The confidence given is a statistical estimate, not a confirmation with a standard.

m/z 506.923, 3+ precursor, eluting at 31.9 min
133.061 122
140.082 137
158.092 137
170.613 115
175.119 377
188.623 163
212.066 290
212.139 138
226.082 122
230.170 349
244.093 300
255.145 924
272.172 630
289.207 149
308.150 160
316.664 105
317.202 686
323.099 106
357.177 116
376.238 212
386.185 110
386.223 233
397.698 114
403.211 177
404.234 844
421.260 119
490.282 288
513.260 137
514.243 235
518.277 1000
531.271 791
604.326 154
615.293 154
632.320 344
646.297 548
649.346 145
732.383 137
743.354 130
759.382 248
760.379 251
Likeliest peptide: [+229.1629]-SSNNQLDQMPR
Reliability: near certain
Alternative assignments: n/a
Modifications: a TMT 6/10/11-plex tag on the N-terminus; Chemical formula: C58[13C]4H104N19[15N]O22S; Calculated monoisotopic mass: 1517.7459 Da; Precursor neutral mass: 1517.747 Da; Order not shown by the fragments: none
Fragment matches: y1-NH3 = 158.092, y1 = 175.119, tag ion = 230.170, internal DQ = 244.093, y2-NH3 = 255.145, y2 = 272.172, a1 = 289.207, b1 = 317.202, internal QLD = 357.177, a2 = 376.238, y3-NH3 = 386.185, b2-H2O = 386.223, y3 = 403.211, b2 = 404.234, a3 = 490.282, y4-H2O = 513.260, y4-NH3 = 514.243, b3 = 518.277, y4 = 531.271, a4 = 604.326, b4-NH3 = 615.293, b4 = 632.320, y5 = 646.297, a5 = 732.383, b5-NH3 = 743.354, y6 = 759.382, b5 = 760.379

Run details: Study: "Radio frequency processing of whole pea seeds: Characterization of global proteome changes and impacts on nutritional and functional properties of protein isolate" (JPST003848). This sample is of Lathyrus oleraceus subsp. oleraceus origin. Recorded for this sample: material: seed protein isolate. The proteins had been digested by trypsin. Note that the data were acquired on Q Exactive with HCD fragmentation.